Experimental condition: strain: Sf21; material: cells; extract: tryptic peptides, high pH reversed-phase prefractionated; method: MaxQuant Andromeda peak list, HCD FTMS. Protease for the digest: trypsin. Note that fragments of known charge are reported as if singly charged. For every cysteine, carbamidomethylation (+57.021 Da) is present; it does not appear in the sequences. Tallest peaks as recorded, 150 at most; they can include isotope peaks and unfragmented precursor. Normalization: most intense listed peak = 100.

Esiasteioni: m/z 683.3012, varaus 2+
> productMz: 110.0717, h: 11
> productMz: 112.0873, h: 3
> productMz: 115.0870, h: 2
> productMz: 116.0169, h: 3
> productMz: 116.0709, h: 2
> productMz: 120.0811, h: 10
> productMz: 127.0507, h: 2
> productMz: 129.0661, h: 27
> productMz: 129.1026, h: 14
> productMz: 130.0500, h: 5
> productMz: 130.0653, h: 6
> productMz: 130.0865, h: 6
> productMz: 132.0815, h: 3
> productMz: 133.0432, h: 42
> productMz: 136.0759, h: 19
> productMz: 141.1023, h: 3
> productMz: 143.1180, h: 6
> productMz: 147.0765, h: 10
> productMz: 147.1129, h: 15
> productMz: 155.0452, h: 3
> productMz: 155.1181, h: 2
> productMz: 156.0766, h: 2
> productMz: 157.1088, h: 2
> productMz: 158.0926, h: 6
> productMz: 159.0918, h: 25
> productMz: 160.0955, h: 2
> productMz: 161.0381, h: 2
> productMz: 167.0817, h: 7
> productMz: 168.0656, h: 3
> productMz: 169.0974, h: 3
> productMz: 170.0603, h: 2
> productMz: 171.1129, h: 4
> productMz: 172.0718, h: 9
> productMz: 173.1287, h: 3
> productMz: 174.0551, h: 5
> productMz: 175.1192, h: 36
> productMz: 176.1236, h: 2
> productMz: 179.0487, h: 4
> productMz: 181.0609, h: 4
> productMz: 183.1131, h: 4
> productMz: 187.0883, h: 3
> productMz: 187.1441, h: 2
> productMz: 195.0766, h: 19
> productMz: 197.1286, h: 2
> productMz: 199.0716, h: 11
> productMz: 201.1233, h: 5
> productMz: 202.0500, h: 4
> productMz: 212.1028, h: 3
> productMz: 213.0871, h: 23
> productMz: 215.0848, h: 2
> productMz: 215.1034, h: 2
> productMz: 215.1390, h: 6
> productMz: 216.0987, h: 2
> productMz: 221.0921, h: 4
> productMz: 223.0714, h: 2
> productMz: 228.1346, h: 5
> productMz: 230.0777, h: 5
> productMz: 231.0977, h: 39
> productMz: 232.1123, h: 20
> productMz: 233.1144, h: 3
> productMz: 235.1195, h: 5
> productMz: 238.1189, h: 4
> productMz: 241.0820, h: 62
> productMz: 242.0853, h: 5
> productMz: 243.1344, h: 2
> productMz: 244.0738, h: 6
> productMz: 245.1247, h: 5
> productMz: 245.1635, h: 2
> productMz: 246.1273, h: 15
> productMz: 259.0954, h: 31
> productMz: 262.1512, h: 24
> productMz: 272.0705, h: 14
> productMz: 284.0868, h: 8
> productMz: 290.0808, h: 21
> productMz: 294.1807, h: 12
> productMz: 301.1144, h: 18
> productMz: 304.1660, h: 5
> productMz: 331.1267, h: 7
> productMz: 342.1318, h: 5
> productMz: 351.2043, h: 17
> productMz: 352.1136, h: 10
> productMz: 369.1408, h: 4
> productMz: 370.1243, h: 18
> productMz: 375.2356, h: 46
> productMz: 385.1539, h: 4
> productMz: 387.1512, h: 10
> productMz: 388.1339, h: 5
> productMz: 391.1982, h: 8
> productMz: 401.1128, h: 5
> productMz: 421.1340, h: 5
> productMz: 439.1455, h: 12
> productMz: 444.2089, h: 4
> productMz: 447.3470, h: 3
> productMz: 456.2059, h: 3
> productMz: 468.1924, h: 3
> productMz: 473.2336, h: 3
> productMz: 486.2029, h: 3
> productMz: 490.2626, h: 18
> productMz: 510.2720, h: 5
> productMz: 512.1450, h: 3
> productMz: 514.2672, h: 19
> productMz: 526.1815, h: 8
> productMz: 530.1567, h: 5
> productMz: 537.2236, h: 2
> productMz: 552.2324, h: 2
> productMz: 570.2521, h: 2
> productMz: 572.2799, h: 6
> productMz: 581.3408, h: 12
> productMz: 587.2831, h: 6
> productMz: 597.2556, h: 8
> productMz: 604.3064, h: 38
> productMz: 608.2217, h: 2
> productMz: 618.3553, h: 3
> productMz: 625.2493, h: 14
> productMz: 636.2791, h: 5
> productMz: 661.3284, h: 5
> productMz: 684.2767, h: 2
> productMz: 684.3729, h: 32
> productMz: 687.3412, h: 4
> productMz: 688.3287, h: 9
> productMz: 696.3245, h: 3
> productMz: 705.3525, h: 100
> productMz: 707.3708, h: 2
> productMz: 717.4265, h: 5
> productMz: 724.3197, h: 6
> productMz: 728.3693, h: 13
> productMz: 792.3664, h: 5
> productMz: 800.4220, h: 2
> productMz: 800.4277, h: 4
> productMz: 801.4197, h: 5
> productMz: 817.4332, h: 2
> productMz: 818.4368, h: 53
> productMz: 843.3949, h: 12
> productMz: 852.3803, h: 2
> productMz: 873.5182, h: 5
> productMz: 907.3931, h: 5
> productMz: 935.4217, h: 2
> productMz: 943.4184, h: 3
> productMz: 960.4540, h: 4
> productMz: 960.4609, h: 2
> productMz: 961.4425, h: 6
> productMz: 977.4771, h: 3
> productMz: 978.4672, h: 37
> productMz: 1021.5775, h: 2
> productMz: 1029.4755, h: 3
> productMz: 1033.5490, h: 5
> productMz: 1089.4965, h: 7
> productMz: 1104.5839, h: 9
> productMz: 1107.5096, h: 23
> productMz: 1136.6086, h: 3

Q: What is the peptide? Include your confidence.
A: EEECLTNDLSR
ID confidence: secure

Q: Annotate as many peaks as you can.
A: y6 705.3525 | b2-H2O 241.0820 | y7 818.4368 | y3 375.2356 | imm C(cam) 133.0432 | a2 231.0977 | y5 604.3064 | y8 978.4672 | y1 175.1192 | b2 259.0954 | y2 262.1512 | y9 1107.5096 | int EC 290.0808 | b3-H2O 370.1243 | y4 490.2626 | int EC-H2O 272.0705 | y6-NH3 688.3287 | y9-H2O 1089.4965 | int TND 331.1267 | y1-NH3 158.0926 | y5-NH3 587.2831 | y8-NH3 961.4425 | int LT 215.1390 | y2-NH3 245.1247 | b3 388.1339 | b4-H2O 530.1567 | int ND 230.0777 | b2-H2O isotope 242.0853 | int LS 201.1233 | int LS-H2O 183.1131 | int LTND 444.2089 | y8-H2O 960.4540 | y7-H2O 800.4277 | y6-H2O 687.3412 | y4-NH3 473.2336 | imm R-NH3 112.0873 | int LS-CO 173.1287 | int TN 216.0987 | int LT-H2O 197.1286 | int LT-CO 187.1441 | y1 isotope 176.1236 | y1-H2O 157.1088

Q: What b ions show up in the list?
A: b2 and b3.